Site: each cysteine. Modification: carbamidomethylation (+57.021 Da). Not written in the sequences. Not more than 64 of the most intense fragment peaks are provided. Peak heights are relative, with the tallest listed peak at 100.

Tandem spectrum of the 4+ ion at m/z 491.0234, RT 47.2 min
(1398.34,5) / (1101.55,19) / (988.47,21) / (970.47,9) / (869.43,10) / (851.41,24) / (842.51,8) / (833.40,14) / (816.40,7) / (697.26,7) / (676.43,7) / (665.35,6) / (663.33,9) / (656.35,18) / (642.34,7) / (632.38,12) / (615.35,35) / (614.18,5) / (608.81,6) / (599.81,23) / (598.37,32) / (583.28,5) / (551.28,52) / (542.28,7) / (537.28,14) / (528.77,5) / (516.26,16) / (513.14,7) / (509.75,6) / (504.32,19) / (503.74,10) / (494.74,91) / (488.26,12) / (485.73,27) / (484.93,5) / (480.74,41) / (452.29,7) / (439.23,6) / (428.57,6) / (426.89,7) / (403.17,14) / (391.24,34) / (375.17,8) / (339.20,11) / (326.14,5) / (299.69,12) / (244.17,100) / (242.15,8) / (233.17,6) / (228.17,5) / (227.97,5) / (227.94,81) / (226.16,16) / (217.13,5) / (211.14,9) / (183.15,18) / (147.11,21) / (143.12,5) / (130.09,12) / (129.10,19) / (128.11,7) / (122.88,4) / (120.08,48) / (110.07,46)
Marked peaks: 147.11 y1, 244.17 y2, 391.24 y3, 504.32 y4, 632.38 y5, 503.74 b9^2+, 608.81 b11^2+, 665.35 b12^2+, 129.10 y1-18, 130.09 y1-17, 226.16 y2-18, 615.35 y5-17, 403.17 b4-18, 516.26 b5-18, 663.33 b6-18, 851.41 b8-18, 988.47 b9-18, 494.74 b9-18^2+, 1101.55 b10-18, 551.28 b10-18^2+, 599.81 b11-18^2+, 656.35 b12-18^2+, 183.15 int LP-28, 211.14 int LP, 242.15 int IQ, 326.14 int TSH, 339.20 int PIQ, 452.29 int LPIQ, 110.07 immonium H, 120.08 immonium F
Shortlist: {"EGPHIFTSHLPIQLFPK": "99%"}
Modified residues: none; Calculated monoisotopic mass: 1960.0571 Da; Intensity explained: 65%; Cleavages seen: 7 of 16; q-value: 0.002

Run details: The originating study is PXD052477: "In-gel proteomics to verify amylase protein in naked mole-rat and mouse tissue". Species listed for the study: Mus musculus and Heterocephalus glaber. Recorded for this sample: extract: in-gel tryptic digest. The digesting enzyme was trypsin. Fragmentation by HCD; spectra measured on Orbitrap Exploris 480.